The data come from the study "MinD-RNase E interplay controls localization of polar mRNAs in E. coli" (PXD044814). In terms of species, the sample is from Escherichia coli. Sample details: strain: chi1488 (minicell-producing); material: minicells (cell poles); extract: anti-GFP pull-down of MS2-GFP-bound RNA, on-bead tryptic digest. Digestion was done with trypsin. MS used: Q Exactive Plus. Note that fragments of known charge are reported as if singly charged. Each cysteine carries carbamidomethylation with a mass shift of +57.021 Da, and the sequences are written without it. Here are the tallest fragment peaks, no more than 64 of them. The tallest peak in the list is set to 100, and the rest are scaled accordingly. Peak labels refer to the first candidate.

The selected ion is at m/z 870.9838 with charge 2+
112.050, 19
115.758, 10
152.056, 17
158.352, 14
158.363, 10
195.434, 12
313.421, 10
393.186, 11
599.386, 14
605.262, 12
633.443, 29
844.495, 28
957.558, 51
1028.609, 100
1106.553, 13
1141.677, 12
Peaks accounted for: 599.386 is y5, 844.495 is y8, 957.558 is y9, 1028.609 is y10, 1141.677 is y11
Rank 1: AGVNGGSGIALTGSPITLR - fairly high, 90%
Mods: none
Elemental formula: C74H129N23O25
Theoretical neutral mass: 1739.9530 Da
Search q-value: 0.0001
Order not fixed by the main ion series: A1-G8, T12-S14, P15-R19